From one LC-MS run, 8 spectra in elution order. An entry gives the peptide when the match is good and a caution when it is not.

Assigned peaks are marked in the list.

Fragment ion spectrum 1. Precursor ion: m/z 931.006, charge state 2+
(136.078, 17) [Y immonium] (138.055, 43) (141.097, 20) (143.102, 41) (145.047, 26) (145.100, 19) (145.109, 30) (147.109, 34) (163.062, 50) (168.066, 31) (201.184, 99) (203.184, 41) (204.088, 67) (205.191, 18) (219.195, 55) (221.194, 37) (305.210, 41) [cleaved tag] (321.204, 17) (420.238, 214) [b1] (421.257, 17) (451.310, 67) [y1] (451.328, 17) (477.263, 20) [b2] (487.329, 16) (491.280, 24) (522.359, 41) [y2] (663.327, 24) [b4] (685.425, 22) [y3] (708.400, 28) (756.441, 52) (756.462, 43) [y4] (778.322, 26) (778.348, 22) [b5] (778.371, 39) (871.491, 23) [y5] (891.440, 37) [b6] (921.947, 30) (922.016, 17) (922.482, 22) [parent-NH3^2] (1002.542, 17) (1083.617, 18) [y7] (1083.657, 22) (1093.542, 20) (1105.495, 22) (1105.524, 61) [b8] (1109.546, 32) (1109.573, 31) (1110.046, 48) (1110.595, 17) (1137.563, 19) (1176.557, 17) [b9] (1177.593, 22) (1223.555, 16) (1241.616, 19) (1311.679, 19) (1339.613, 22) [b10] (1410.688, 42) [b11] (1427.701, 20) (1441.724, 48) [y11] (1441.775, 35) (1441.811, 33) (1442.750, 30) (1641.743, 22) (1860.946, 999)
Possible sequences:
1) [+304.2054]-N[+0.9840]GGEDLVDAYAK[+304.2054] (fairly confident, 90%)
Matched intensity: 26%

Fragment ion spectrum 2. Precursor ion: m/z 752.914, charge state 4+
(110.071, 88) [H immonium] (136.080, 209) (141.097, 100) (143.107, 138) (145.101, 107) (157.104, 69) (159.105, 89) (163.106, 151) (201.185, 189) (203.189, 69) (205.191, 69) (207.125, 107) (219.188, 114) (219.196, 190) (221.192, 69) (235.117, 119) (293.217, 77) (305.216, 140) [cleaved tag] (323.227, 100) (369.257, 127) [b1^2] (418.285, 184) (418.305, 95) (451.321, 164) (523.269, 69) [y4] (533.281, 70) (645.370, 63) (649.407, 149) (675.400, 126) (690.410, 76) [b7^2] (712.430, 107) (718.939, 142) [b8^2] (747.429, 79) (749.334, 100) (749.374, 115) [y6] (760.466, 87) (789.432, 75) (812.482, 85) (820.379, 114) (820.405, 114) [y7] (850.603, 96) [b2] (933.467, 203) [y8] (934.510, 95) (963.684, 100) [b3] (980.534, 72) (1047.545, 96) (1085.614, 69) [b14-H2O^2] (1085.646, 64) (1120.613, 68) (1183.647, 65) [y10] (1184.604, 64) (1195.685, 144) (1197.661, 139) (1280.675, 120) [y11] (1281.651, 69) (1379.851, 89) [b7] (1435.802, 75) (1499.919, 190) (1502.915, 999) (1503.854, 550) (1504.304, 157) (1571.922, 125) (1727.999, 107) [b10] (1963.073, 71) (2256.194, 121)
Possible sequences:
1) [+304.2054]-K[+304.2054]LITEADGYQPHLIAPEQGYR at M+1 (leaning, 80%)
2) [+304.2054]-K[+304.2054]LITEADGYQ[+0.9840]PHLIAPEQGYR (doubtful, 10%)

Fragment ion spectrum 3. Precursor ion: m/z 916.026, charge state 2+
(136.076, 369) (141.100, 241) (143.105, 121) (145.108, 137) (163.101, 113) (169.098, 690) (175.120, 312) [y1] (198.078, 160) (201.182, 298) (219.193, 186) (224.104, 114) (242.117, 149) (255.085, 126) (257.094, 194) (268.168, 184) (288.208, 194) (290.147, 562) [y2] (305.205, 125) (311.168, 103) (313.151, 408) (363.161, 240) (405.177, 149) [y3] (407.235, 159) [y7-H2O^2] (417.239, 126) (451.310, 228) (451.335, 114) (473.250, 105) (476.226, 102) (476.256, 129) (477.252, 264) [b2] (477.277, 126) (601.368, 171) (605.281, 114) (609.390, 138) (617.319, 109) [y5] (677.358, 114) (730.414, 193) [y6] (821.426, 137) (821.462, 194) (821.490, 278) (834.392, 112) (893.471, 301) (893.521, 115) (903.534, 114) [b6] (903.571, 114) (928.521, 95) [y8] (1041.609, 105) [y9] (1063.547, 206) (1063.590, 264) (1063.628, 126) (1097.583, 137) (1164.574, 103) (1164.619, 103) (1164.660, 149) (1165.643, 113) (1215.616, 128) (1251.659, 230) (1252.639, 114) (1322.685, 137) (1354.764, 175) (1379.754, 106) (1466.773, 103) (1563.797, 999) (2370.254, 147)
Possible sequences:
1) [+304.2054]-GDVTILPTLVIN[+0.9840]DR (confident, 99%)
Matched intensity: 17%

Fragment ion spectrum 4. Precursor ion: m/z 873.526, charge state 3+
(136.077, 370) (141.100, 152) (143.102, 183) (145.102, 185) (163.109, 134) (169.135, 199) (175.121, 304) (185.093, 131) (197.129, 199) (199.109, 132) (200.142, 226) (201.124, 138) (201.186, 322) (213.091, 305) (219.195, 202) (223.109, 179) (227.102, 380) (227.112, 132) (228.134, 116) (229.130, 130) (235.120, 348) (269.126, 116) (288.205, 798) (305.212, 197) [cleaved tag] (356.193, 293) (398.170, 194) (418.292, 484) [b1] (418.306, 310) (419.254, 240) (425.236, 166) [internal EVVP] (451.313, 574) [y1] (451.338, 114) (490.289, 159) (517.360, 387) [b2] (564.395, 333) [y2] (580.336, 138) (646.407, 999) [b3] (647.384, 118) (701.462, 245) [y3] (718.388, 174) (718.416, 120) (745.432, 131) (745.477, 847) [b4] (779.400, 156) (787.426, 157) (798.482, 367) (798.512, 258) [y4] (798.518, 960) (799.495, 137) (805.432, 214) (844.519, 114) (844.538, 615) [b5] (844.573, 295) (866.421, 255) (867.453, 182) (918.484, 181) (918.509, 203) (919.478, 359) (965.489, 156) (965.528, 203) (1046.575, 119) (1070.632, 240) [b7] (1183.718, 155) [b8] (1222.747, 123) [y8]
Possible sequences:
1) [+304.2054]-LVEVVPELPDPVLDPHIK[+304.2054] at M+1 (confident, 99%)
Matched intensity: 33%

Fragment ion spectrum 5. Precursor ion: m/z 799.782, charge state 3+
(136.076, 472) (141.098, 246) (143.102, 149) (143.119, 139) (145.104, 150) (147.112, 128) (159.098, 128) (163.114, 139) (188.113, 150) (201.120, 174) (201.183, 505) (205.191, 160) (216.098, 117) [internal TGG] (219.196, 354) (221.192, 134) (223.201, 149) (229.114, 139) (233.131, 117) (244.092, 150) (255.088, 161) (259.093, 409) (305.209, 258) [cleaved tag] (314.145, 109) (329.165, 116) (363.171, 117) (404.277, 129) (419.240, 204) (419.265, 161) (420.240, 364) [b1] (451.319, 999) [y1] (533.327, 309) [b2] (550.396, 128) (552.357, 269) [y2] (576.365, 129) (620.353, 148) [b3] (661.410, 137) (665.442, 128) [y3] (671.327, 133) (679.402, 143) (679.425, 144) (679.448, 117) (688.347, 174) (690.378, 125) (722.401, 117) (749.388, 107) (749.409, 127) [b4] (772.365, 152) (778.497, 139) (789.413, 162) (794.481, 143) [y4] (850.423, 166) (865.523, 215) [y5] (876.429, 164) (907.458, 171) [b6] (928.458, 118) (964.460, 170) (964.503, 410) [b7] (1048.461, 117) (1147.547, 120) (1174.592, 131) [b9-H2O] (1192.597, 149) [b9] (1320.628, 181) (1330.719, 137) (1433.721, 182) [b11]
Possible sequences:
1) [+304.2054]-DLSETGGLN[+0.9840]QLVAELTK[+304.2054] (fairly confident, 95%)
Matched intensity: 34%

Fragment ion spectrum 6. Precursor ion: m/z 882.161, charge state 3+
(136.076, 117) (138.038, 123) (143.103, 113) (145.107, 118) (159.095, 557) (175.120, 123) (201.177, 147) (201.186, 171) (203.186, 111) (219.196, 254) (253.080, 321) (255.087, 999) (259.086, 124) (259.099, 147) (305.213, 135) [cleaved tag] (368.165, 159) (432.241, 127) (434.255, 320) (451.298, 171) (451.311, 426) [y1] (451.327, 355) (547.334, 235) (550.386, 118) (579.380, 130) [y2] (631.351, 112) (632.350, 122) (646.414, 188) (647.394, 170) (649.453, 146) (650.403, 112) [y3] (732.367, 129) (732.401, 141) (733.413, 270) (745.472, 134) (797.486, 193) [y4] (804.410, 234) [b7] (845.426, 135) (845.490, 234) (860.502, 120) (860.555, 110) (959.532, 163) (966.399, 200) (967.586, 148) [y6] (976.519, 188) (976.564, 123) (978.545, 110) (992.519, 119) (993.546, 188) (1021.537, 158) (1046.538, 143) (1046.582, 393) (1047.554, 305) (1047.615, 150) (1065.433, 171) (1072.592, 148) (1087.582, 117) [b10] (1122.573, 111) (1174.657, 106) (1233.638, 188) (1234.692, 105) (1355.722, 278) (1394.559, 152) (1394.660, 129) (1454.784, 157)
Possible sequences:
1) IHNPENVLLGFLGGSEGLFAQK[+304.2054] (fairly confident, 90%)
Matched intensity: 12%

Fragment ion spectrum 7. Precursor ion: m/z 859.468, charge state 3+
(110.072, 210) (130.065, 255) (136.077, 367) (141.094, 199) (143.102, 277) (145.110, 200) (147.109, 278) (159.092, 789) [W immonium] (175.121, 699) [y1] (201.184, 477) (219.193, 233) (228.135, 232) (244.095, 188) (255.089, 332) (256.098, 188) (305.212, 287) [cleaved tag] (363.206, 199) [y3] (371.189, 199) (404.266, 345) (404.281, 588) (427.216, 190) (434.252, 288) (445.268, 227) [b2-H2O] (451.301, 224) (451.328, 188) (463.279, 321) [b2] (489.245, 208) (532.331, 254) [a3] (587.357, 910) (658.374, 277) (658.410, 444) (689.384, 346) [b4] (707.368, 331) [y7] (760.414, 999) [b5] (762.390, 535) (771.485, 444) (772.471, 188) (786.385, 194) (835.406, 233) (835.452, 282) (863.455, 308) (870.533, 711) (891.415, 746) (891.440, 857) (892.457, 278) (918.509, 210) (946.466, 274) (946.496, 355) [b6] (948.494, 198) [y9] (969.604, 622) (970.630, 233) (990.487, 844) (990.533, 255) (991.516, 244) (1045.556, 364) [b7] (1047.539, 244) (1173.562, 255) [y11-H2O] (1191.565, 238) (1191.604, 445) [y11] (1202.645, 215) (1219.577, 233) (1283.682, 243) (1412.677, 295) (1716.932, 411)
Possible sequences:
1) [+304.2054]-ASPEAWVQLVN[+0.9840]QLQSGSLSTR (tentative, 55%)
2) [+304.2054]-ASPEAWVQLVNQLQ[+0.9840]SGSLSTR (doubtful, 25%)
3) [+304.2054]-ASPEAWVQLVNQ[+0.9840]LQSGSLSTR (doubtful, 15%)

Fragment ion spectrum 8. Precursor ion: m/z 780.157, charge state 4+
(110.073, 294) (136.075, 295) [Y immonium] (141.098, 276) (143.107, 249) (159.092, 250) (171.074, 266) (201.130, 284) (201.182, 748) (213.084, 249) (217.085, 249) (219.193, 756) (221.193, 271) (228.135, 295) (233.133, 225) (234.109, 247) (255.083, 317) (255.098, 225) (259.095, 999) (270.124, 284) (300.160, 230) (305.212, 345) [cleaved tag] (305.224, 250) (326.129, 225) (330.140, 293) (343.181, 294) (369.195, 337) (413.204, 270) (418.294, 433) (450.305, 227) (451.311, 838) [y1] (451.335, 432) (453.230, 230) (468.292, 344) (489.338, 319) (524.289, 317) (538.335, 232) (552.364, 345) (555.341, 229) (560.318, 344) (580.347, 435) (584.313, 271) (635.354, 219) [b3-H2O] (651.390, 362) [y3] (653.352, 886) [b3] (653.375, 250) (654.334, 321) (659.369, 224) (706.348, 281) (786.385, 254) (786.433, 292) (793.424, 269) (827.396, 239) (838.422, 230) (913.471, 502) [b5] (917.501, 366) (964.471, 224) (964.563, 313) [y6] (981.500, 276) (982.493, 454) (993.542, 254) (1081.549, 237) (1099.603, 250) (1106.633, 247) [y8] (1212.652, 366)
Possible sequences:
1) [+304.2054]-YGQPYNIN[+0.9840]ADTVAGELAAALEAEK[+304.2054] (tentative, 40%)
2) [+304.2054]-YGQPYNINADTVAGELAAALEAEK[+304.2054] at M+1 (doubtful, 30%)
3) [+304.2054]-YGQPYN[+0.9840]INADTVAGELAAALEAEK[+304.2054] (doubtful, 15%)
4) anything else (doubtful, 15%)

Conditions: The sample was obtained from Arachis hypogaea. Proteomic identification and quantitation of peanut shells under different treatment conditions. Samples were iTRAQ-labelled, pooled into two multiplexed sets, and each set was separated into high-pH reversed-phase fractions analysed by LC-MS/MS. Sample details: run type: fraction series; material: shell; extract: high-pH reversed-phase peptide fraction; itraq channels: mixed treatment conditions. Digested with trypsin. These spectra were measured on TripleTOF 5600.